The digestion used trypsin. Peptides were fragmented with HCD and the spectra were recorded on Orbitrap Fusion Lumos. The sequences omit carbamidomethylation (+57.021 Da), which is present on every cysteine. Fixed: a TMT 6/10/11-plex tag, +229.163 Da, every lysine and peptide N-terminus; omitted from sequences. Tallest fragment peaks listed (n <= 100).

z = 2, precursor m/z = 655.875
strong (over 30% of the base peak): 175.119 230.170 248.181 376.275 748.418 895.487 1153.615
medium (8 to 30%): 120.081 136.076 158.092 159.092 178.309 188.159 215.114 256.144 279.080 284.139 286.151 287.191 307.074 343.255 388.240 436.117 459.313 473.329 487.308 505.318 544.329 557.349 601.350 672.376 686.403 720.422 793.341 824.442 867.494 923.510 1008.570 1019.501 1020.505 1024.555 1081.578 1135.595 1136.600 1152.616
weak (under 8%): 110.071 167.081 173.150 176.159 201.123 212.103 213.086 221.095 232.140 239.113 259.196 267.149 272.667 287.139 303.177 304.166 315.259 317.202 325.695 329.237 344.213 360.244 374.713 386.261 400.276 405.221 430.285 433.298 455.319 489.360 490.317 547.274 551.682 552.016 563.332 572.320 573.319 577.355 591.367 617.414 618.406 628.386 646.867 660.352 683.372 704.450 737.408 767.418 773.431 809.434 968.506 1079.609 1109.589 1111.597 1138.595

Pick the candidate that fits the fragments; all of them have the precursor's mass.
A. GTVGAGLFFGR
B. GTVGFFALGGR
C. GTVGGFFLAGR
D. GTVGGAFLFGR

Choice C (GTVGGFFLAGR).

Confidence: high, 99%
Labelled peaks: {"cleaved tag": 230.170, "b6": 748.418, "b7": 895.487, "y1": 175.119, "b5": 601.350, "y8": 824.442, "b2": 388.240, "imm. F": 120.081, "a6": 720.422, "a7": 867.494, "y10": 1024.555, "b3": 487.308, "b1": 287.191, "b8": 1008.570, "y2-NH3": 215.114, "y9": 923.510, "y3-NH3": 286.151, "y1-NH3": 158.092, "b4": 544.329, "a3": 459.313, "y5": 563.332, "a2": 360.244, "b9": 1079.609, "y3": 303.177, "y7": 767.418, "a1": 259.196, "y2": 232.140, "precursor-H2O^2": 646.867}